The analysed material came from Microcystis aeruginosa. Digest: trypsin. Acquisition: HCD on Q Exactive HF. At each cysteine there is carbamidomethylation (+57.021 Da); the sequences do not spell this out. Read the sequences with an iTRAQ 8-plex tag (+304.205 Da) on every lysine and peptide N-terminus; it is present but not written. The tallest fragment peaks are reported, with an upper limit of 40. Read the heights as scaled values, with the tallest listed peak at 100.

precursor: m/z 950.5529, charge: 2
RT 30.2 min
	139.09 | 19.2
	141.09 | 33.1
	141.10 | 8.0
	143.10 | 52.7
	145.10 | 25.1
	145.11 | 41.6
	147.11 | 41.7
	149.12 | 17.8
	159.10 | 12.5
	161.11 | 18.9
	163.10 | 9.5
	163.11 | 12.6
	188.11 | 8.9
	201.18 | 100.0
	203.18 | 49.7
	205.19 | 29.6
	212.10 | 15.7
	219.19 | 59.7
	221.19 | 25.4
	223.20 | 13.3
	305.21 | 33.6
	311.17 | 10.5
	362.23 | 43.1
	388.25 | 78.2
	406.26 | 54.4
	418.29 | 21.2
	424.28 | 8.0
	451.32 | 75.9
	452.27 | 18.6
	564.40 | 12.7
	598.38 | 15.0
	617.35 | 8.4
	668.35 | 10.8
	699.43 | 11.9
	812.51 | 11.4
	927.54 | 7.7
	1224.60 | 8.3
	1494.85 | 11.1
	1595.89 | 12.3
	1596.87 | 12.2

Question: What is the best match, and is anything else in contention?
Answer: TPNVSAVDLTFK
Certainty: 99%
Other possibilities: n/a

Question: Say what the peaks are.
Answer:
451.32,y1
598.38,y2
699.43,y3
812.51,y4
927.54,y5
1494.85,y11
406.26,b1
617.35,b3
305.21,cleaved tag

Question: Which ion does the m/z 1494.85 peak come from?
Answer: The signal at m/z 1494.85 is annotated y11: the last 11 residues (PNVSAVDLTFK), charge 1+.

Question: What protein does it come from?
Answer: Glyceraldehyde-3-phosphate dehydrogenase (MAE_34890, B0JMM6), residues 240 to 251.

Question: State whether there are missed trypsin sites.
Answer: None.

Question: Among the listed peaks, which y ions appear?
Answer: y1, y2, y3, y4, y5 and y11.